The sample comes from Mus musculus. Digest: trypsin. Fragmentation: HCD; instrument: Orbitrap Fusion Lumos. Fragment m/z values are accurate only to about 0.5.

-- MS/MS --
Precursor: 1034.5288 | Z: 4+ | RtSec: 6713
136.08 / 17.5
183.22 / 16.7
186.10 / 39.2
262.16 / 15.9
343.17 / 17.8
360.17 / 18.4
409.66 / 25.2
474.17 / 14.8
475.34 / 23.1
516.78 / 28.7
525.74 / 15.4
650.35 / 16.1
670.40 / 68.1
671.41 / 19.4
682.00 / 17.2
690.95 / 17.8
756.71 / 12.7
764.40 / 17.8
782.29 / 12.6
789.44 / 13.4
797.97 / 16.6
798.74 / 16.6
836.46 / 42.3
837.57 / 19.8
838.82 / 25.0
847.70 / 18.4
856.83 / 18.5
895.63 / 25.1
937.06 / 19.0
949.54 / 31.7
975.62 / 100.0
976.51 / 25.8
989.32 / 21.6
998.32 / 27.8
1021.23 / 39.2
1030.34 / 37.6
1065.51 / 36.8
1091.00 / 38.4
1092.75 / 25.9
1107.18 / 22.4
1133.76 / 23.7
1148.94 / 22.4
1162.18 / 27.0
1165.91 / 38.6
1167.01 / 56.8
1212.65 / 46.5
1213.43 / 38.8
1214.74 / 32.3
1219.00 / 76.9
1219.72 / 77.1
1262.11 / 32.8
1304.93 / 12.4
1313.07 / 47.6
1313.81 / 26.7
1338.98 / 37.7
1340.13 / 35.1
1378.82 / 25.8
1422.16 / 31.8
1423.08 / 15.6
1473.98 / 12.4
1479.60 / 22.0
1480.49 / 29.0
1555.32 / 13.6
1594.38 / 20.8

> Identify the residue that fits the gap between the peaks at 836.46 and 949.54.
The step is 113.08; leucine or isoleucine (L/I) has residue mass 113.08 and matches it.

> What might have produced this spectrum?
* RGEPPLSVLTQDSMTVEDVETLIKETDYNGFPVLVSR [99%]

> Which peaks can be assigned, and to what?
262.16 -> y2; 474.17 -> y4; 670.40 -> y6; 1091.00 -> y19++; 1212.65 -> y21++; 1262.11 -> y22++; 1313.07 -> y23++; 1422.16 -> y25++; 343.17 -> b3; 650.35 -> b6; 836.46 -> b8; 949.54 -> b9; 475.34 -> b9++; 525.74 -> b10++; 690.95 -> b13++; 756.71 -> b14++; 1092.75 -> b20++; 1107.18 -> b30+++; 186.10 -> a2; 1479.60 -> y26++ or y13-NH3; 1030.34 -> prec-H2O++++; 136.08 -> imm Y; 671.41 -> y6 13C; 837.57 -> b8 13C

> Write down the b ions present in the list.
b3, b6, b8, b9, b10, b13, b14, b20 and b30.

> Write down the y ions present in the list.
y2, y4, y6, y19, y21, y22, y23 and y25.

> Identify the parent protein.
H(+)/Cl(-) exchange transporter 4 (Clcn4, Q61418), residues 591 to 627.